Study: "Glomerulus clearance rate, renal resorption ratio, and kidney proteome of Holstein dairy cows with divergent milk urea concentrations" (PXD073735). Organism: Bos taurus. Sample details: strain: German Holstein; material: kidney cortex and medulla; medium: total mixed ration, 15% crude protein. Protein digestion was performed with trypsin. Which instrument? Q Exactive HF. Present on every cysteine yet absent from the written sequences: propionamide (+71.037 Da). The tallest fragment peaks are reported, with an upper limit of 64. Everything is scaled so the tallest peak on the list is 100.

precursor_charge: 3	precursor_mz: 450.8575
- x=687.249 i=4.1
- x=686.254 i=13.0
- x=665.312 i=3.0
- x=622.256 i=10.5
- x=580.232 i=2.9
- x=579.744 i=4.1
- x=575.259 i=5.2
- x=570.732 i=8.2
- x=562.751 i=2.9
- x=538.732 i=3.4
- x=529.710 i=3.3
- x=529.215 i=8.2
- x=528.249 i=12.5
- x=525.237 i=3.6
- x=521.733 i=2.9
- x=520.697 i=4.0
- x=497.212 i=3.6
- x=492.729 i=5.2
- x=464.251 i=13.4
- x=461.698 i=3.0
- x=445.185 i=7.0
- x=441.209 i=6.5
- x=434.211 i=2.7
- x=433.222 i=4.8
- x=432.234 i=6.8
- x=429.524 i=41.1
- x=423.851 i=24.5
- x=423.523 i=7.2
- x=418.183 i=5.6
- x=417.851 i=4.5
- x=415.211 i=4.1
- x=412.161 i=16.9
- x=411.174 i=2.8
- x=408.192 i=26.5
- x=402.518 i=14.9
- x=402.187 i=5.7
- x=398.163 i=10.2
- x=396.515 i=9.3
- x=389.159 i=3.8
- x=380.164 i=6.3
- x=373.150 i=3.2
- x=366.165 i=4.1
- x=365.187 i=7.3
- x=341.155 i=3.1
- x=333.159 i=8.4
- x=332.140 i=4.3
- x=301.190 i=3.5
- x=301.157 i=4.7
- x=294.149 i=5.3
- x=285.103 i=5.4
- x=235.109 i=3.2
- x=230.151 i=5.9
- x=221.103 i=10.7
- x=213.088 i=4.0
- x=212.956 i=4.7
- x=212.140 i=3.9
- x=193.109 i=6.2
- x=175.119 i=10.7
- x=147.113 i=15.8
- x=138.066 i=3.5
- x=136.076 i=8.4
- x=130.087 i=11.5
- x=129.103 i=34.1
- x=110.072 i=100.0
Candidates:
* HM[+15.9949]ETGNHYAM[+15.9949]K - firm
PTMs: oxidation on M2 and oxidation on M10 | Molecular formula: C55H83N17O19S2 | Precursor mass error: +1.0 ppm | Share of listed intensity explained: 58% | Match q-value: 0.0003 | Precursor neutral mass: 1349.551 Da | Residues the ladder does not order: H1-M2, E3-N6
Peak assignments:
imm(H): 110.072
y1-18: 129.103
y1-17: 130.087
imm(Y): 136.076
y1: 147.113
b2-64: 221.103
y2-64: 230.151
b2: 285.103
y2: 294.149
y5-64^2+: 301.157
y3-64: 301.190
y5^2+: 333.159
y3: 365.187
b7^2+: 412.161
p-64^3+: 429.524
p-17^3+: 445.185
y4-64: 464.251
b9-17^2+: 520.697
y4: 528.249
b9^2+: 529.215
b6-64: 622.256
y5: 665.312
b6: 686.254